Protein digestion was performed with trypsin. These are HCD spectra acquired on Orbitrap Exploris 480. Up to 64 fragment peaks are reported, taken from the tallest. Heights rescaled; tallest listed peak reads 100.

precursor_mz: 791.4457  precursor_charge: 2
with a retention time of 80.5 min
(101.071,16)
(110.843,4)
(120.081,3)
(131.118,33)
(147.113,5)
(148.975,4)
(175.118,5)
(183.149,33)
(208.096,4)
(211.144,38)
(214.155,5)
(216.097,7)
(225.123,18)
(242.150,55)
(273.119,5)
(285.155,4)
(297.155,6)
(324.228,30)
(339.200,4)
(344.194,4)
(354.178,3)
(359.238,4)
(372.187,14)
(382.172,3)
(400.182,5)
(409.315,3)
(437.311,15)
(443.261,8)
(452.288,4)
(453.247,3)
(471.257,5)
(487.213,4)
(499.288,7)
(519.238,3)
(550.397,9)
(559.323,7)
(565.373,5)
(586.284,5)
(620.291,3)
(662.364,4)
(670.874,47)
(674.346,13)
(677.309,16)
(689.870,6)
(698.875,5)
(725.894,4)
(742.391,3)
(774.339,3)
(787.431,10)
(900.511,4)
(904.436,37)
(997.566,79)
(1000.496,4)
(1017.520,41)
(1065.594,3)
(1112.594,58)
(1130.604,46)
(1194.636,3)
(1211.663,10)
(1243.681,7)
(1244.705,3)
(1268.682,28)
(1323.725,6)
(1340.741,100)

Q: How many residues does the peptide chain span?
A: 14 residues long.

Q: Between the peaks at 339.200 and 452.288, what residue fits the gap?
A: A residue mass of 113.084, that of leucine or isoleucine (L/I), matches the observed gap of 113.088.

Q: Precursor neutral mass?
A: 1580.877 Da; that is (m/z − 1.00728) times 2.

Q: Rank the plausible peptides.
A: {"LQPIILLNGTNEEK": 0.99}

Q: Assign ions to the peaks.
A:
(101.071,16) imm. Q
(110.843,4) n/a
(120.081,3) n/a
(131.118,33) n/a
(147.113,5) y1
(148.975,4) n/a
(175.118,5) n/a
(183.149,33) internal PI-CO
(208.096,4) n/a
(211.144,38) internal PI
(214.155,5) a2
(216.097,7) internal TN
(225.123,18) b2-NH3
(242.150,55) b2
(273.119,5) internal NGT
(285.155,4) internal LNG
(297.155,6) n/a
(324.228,30) internal PII
(339.200,4) b3
(344.194,4) n/a
(354.178,3) n/a
(359.238,4) n/a
(372.187,14) n/a
(382.172,3) n/a
(400.182,5) n/a
(409.315,3) n/a
(437.311,15) internal PIIL
(443.261,8) n/a
(452.288,4) b4
(453.247,3) n/a
(471.257,5) n/a
(487.213,4) n/a
(499.288,7) n/a
(519.238,3) y4
(550.397,9) internal PIILL
(559.323,7) n/a
(565.373,5) b5
(586.284,5) n/a
(620.291,3) y5
(662.364,4) y12-NH3++
(670.874,47) y12++
(674.346,13) n/a
(677.309,16) y6
(689.870,6) n/a
(698.875,5) n/a
(725.894,4) y13-H2O++
(742.391,3) n/a
(774.339,3) n/a
(787.431,10) n/a
(900.511,4) n/a
(904.436,37) y8
(997.566,79) n/a
(1000.496,4) y9-NH3
(1017.520,41) y9
(1065.594,3) n/a
(1112.594,58) y10-H2O
(1130.604,46) y10
(1194.636,3) n/a
(1211.663,10) n/a
(1243.681,7) y11
(1244.705,3) n/a
(1268.682,28) n/a
(1323.725,6) y12-NH3
(1340.741,100) y12
Probably mixed in: VSQGVDPLLDAEAIR, charge 2, m/z 791.92; its peaks: y1 175.12, y3 359.24, b4 372.19, b5 471.26, y5 559.32, b6 586.28, y6 674.35, y7 787.43, y8 900.51, y9 997.57, y11 1211.66, y12 1268.68